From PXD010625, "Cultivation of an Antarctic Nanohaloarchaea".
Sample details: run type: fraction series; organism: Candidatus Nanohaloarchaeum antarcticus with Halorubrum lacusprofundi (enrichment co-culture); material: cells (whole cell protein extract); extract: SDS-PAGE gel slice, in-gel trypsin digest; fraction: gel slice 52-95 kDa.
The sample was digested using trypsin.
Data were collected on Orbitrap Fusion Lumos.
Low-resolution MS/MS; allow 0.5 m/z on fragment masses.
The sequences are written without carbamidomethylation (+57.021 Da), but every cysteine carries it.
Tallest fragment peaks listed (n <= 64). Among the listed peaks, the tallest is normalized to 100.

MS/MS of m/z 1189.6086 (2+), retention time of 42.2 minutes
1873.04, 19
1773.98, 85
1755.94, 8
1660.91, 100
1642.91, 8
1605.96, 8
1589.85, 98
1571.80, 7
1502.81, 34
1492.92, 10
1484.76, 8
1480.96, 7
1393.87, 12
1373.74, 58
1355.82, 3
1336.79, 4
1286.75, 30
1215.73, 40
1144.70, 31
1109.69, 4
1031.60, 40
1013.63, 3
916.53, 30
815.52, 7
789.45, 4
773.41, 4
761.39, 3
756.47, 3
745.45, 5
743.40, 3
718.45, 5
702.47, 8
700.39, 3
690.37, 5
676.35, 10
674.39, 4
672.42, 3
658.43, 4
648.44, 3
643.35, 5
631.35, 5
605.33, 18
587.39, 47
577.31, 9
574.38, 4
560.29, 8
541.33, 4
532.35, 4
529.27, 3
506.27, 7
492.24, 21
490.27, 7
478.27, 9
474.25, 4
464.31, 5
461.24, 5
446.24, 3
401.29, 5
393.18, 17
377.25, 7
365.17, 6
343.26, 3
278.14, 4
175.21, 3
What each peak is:
m/z 175.21: y_1
m/z 401.29: y_3
m/z 587.39: y_5
m/z 702.47: y_6
m/z 815.52: y_7
m/z 916.53: y_8
m/z 1031.60: y_9
m/z 1144.70: y_10
m/z 1215.73: y_11
m/z 1286.75: y_12
m/z 1373.74: y_13
m/z 1502.81: y_14
m/z 1589.85: y_15
m/z 1660.91: y_16
m/z 1773.98: y_17
m/z 1873.04: y_18
m/z 343.26: b_4
m/z 506.27: b_5
m/z 605.33: b_6
m/z 718.45: b_7
m/z 789.45: b_8
m/z 1013.63: y_9-H2O
m/z 1355.82: y_13-H2O
m/z 1484.76: y_14-H2O
m/z 1571.80: y_15-H2O
m/z 1642.91: y_16-H2O
m/z 1755.94: y_17-H2O
m/z 700.39: b_7-H2O
m/z 478.27: a_5
m/z 577.31: a_6
m/z 690.37: a_7
m/z 761.39: a_8
Top hit: IDGGYVLASESAAIDTLDGELIR (0.99)
Modifications: none
Molecular formula: C103H168N26O38
Calculated monoisotopic mass: 2377.2013 Da
Explained intensity: 79%
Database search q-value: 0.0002
Neutral mass: 2377.203 Da
Order taken from the database: I1-G4, G19-E20